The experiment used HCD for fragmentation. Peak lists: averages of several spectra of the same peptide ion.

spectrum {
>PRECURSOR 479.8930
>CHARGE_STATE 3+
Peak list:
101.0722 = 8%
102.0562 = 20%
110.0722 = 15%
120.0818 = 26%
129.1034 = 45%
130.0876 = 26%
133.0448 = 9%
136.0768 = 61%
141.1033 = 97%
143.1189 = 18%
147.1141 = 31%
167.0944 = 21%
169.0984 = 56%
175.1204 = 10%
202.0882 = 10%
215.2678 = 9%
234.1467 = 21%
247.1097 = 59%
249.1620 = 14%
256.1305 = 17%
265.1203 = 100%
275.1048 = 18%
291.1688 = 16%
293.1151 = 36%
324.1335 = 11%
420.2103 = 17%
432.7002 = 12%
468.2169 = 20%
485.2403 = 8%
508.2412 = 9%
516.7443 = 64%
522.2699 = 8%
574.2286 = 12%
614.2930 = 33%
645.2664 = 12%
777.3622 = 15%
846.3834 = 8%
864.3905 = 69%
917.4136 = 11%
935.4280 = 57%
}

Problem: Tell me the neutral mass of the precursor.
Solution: Subtract 1.00728 from the m/z and multiply the result by 3: 1436.657 Da.

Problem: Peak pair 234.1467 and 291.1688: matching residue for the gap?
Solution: gap=57.0221; residue=glycine (G); residue mass=57.0215

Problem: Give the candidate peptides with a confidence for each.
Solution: EYLPASYH(cam)EGSK (98%)

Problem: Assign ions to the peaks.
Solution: {"y1": 147.1141, "y2": 234.1467, "y3": 291.1688, "y4": 420.2103, "y5": 614.2930, "y6": 777.3622, "y7": 864.3905, "y7^2": 432.7002, "y8": 935.4280, "y8^2": 468.2169, "y9^2": 516.7443, "b2": 293.1151, "y1-H2O": 129.1034, "y1-NH3": 130.0876, "y7-H2O": 846.3834, "y8-H2O": 917.4136, "b2-H2O": 275.1048, "b4-H2O": 485.2403, "a1": 102.0562, "a2": 265.1203, "PA-CO internal": 141.1033, "PA internal": 169.0984, "PAS internal": 256.1305, "H(cam)E internal": 324.1335, "SYH(cam)E internal": 574.2286, "imm. H": 110.0722, "imm. Y": 136.0768}